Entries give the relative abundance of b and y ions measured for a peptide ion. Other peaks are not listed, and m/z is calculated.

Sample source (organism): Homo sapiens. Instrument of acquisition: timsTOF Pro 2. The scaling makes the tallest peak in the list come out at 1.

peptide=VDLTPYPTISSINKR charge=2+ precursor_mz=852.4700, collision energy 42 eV
417.257|0.33 y3;
429.234|0.70 b4;
526.287|1.00 b5;
617.373|0.27 y5;
689.350|0.42 b6;
704.405|0.58 y6;
887.451|0.29 b8;
1015.589|0.72 y9;
1178.653|0.27 y10;
1275.706|0.97 y11;
1287.683|0.53 b12;
1376.753|0.27 y12

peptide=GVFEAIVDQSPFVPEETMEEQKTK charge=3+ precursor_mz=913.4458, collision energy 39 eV
504.314|0.22 y4;
617.329|0.62 b6;
675.316|1.00 y11++;
716.398|0.25 b7;
890.427|0.73 y15++;
1011.970|0.53 y17++;
1061.504|1.00 y18++;
1118.046|0.47 y19++;
1153.565|0.69 y20++;
1349.625|0.73 y11

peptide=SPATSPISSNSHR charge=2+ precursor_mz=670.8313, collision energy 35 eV
444.209|0.61 b5;
687.317|0.93 y6;
800.401|0.40 y7;
897.454|0.52 y8;
984.486|0.48 y9;
1085.533|1.00 y10

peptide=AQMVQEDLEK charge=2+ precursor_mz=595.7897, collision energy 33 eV
200.103|0.26 b2;
276.155|0.31 y2;
331.143|0.26 b3;
389.239|0.60 y3;
430.212|0.49 b4;
504.266|0.61 y4;
633.309|1.00 y5;
761.368|0.86 y6;
860.436|0.54 y7;
991.477|0.85 y8

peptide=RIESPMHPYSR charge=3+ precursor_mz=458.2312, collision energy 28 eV
399.235|1.00 b3;
425.214|0.83 y3;
486.267|0.60 b4;
487.729|0.89 y8++;
522.267|0.69 y4;
659.326|0.69 y5;
714.360|0.49 b6

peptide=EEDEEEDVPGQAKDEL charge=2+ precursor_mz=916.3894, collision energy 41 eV
503.162|0.99 b4;
504.266|0.80 y4;
575.304|1.00 y5;
761.247|0.57 b6;
857.436|0.75 y8;
876.274|0.56 b7;
956.505|0.24 y9;
975.343|0.58 b8;
1200.574|0.82 y11;
1329.617|0.35 y12

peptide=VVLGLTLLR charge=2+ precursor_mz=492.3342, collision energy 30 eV
312.228|0.37 b3;
369.250|0.45 b4;
401.287|0.40 y3;
502.335|1.00 y4;
615.419|0.58 y5;
672.440|0.68 y6;
785.524|0.73 y7;
884.593|0.46 y8

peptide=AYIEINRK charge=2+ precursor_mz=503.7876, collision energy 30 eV
235.108|0.22 b2;
417.257|0.37 y3;
477.234|0.14 b4;
530.341|0.67 y4;
659.383|0.18 y5;
704.361|0.15 b6;
772.468|1.00 y6;
860.462|0.16 b7;
935.531|0.20 y7

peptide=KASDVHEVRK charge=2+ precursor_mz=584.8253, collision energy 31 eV
402.198|0.31 b4;
402.282|1.00 y3;
501.267|0.45 b5;
668.384|0.38 y5;
767.452|0.40 y6;
882.479|0.23 y7;
969.511|0.36 y8;
1040.548|0.24 y9

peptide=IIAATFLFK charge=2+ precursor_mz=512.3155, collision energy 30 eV
227.175|0.63 b2;
294.181|0.43 y2;
407.265|0.55 y3;
726.419|0.50 y6;
797.456|1.00 y7;
910.540|0.38 y8

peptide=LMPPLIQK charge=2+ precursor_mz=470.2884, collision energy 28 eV
388.255|0.54 y3;
501.340|0.55 y4;
552.321|0.30 b5;
598.392|1.00 y5;
695.445|0.77 y6;
826.486|0.65 y7

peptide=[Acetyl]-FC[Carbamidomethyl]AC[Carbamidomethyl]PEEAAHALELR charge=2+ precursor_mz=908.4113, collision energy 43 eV
581.185|0.69 b4;
880.500|0.96 y8;
936.323|0.65 b7;
1009.543|0.83 y9;
1138.585|1.00 y10;
1235.638|0.43 y11

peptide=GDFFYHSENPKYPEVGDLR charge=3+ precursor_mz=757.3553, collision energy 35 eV
288.203|0.52 y2;
320.124|0.72 b3;
393.211|0.77 y7++;
474.743|0.71 y8++;
559.320|0.36 y5;
587.317|0.67 y10++;
630.256|0.39 b5;
661.794|0.42 b11++;
708.859|0.49 y12++;
743.325|0.53 b12++;
752.376|0.52 y13++;
767.315|0.80 b6;
785.415|0.40 y7;
820.905|0.66 y14++;
902.437|0.49 y15++;
905.907|1.00 b15++;
948.479|0.67 y8;
975.971|0.40 y16++;
983.389|0.68 b8;
991.931|0.48 b17++;
1097.432|0.59 b9;
1322.580|0.24 b11

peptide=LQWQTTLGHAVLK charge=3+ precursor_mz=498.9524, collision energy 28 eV
260.197|0.54 y2;
369.237|0.98 y7++;
470.285|1.00 y9++;
567.361|0.38 y5;
568.796|0.24 b10++;
618.330|0.42 b11++;
624.383|0.48 y6;
627.354|0.59 y11++;
657.336|0.46 b5;
691.383|0.34 y12++;
737.467|0.37 y7;
838.515|0.58 y8;
939.562|0.37 y9;
1067.621|0.54 y10